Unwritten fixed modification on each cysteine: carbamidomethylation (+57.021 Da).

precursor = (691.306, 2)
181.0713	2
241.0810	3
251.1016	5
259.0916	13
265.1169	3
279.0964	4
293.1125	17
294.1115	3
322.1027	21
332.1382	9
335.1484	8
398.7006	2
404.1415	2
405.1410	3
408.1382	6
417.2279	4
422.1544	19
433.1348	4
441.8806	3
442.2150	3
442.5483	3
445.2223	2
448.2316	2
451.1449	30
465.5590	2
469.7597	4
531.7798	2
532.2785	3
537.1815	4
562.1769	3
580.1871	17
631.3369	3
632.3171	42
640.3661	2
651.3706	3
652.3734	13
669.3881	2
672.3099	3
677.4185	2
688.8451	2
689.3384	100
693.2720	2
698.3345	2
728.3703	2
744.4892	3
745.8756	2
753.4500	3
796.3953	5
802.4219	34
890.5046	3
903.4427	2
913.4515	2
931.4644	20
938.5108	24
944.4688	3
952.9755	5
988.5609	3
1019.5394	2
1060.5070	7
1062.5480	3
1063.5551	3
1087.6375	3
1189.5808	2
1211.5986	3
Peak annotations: 335.1484 y2 +CR, 448.2316 y3 +I, 632.3171 y5 +PS, 689.3384 y6 +G, 802.4219 y7 +I, 931.4644 y8 +E, 1060.5070 y9 +E, 322.1027 b2 +(+43.01)-DY, 451.1449 b3 +E, 580.1871 b4 +E, 693.2720 b5 +I, 672.3099 y6-NH3, 913.4515 y8-H2O, 433.1348 b3-H2O, 562.1769 b4-H2O, 294.1115 a2, 241.0810 int(EE-H2O), 259.0916 int(EE), 265.1169 int(YE-CO), 293.1125 int(YE), 404.1415 int(YEE-H2O), 422.1544 int(YEE)
Sequence: (+43.01)-DYEEIGPSICR, 99%
Modified residues: carbamylation on the N-terminus | Theoretical neutral mass: 1380.5980 Da | Explained intensity: 69% | Bond coverage: 7 of 10 | Protein match: Actin-related protein 3 (ACTR3, P61158) | Taxon: Homo sapiens | Precursor neutral mass: 1380.597 Da

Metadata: The sample was prepared from Homo sapiens. Sample conditions: strain: BT-474; material: cultured breast cancer cells; extract: full proteome, hydrophilic strong anion exchange fractionation; fraction: 17. The digesting enzyme was trypsin. The technique used to fragment the peptides was HCD.